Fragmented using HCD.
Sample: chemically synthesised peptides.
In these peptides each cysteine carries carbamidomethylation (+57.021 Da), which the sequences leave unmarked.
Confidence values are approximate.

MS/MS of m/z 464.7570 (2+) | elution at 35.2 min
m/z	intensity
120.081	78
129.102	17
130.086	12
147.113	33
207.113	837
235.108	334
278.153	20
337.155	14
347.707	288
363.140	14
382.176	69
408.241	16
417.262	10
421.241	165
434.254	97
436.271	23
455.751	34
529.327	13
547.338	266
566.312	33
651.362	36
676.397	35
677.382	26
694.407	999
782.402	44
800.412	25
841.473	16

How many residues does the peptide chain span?
Peptide length = 7 residues.

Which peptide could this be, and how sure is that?
SFFIRMK
ID confidence: 0.99

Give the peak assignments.
y1 = 147.113, y2 = 278.153, y3 = 434.254, y4 = 547.338, y5 = 694.407, y5^2 = 347.707, y6 = 841.473, y6^2 = 421.241, b2 = 235.108, b3 = 382.176, b5 = 651.362, b6 = 782.402, y1-H2O = 129.102, y1-NH3 = 130.086, y4-H2O = 529.327, y5-NH3 = 677.382, a2 = 207.113, p-H2O^2 = 455.751, int. FIR = 417.262, F immonium = 120.081

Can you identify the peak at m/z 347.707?
m/z 347.707, ion y5^2, the last 5 residues (FIRMK), charge 2+.

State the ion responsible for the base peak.
m/z 694.407 represents y5, namely the last 5 residues (FIRMK), charge 1+.